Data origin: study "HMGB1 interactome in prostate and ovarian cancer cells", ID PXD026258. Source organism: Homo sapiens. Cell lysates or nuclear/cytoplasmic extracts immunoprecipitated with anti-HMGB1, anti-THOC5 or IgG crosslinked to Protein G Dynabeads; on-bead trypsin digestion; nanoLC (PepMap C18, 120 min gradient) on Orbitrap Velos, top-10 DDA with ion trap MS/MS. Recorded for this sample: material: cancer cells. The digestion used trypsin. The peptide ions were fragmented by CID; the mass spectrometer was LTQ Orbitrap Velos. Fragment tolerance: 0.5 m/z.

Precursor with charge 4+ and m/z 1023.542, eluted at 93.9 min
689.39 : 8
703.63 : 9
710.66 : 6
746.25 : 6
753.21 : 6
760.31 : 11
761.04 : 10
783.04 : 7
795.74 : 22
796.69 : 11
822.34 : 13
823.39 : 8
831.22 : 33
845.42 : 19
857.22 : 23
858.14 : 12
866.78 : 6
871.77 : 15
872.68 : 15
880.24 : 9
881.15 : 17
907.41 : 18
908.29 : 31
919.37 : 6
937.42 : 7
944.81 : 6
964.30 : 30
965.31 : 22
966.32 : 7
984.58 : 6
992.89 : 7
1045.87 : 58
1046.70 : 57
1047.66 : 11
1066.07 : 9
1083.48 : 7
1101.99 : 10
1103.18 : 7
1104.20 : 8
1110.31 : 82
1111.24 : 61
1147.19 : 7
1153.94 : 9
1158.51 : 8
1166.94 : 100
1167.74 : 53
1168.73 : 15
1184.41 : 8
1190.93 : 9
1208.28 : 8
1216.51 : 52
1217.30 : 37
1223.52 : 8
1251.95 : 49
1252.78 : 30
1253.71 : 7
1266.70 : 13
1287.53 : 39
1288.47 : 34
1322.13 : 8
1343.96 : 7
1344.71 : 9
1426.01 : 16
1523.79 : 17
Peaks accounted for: 857.22 -> y16++, 907.41 -> y17++ +T, 964.30 -> y18++ +L, 1045.87 -> y19++ +Y, 1110.31 -> y20++ +E, 1166.94 -> y21++ +L, 1216.51 -> y22++ +V, 1251.95 -> y23++ +A, 1287.53 -> y24++ +A, 1343.96 -> y25++ +L, 1523.79 -> y28++ +PVY, 703.63 -> b14++, 795.74 -> b16++ +LA, 831.22 -> b17++ +A
Leading candidate: GNYAERVGAGAPVYLAAVLEYLTAEILELAGNAARDNKK - high, 90%
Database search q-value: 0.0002
Measured neutral mass: 4090.139 Da